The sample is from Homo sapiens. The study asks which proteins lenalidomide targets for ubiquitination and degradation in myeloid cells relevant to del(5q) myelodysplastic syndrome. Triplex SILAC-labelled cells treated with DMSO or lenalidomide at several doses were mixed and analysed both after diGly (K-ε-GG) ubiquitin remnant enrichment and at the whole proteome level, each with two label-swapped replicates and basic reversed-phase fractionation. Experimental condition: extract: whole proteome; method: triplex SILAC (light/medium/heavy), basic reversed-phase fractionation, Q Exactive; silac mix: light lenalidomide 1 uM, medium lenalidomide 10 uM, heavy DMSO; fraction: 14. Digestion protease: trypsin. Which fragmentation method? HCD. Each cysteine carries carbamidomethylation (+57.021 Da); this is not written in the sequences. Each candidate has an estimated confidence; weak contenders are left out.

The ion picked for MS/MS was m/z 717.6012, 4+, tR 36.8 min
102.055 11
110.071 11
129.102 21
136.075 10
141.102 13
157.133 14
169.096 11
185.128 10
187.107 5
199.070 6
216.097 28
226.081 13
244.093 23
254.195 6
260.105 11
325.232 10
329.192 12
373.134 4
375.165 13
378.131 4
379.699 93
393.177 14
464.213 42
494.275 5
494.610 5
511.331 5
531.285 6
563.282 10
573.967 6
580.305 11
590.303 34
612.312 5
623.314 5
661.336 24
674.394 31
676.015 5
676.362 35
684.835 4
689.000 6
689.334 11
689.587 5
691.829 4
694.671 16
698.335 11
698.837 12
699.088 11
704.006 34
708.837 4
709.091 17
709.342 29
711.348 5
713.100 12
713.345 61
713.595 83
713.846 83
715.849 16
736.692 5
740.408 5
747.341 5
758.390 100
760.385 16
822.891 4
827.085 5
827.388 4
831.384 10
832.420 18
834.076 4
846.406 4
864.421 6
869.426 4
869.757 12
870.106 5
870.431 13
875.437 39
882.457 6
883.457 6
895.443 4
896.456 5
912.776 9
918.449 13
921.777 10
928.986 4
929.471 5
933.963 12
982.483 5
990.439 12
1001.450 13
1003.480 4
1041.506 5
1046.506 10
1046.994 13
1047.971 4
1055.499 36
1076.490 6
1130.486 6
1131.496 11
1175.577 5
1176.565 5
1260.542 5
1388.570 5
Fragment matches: 329.192: y3 +GPR, 590.303: y5 +NF, 661.336: y6 +A, 758.390: y7 +P, 379.699: y7(2+), 895.443: y8 +H, 982.483: y9 +S, 612.312: y11(2+) +QL, 676.362: y12(2+) +K, 740.408: y13(2+) +K, 933.963: y16(2+) +EEE, 832.420: y21(3+), 875.437: y22(3+) +E, 918.449: y23(3+) +E, 244.093: b2 +NE, 373.134: b3 +E, 1001.450: b8, 1130.486: b9 +E, 1388.570: b11 +EE, 822.891: b13(2+) +KK, 1055.499: b17(2+), 704.006: b17(3+), 226.081: b2-H2O, 1046.506: b17-H2O(2+), 1046.994: b17-NH3(2+), 216.097: a2, 713.100: p-H2O(4+), 713.345: p-NH3(4+), 141.102: int. PA-CO, 169.096: int. PA, 102.055: immonium E, 110.071: immonium H, 713.595: p-NH3(4+) 13C, 713.846: p-NH3(4+) 13C2
Interpretation: NEETLREEEEEKKQLSHPANFGPR (prob. 99%)
Chemical formula: C121H191N37O44
Calculated monoisotopic mass: 2866.3846 Da
Precursor mass error: -3.1 ppm
Intensity explained: 59%
Bond coverage: 14 of 23
Protein match: Small ribosomal subunit protein mS25 (MRPS25, P82663)
Species: Homo sapiens
Observed mass: 2866.376 Da
Order not fixed by the main ion series: T4-E8, Q14-L15, N20-F21, G22-R24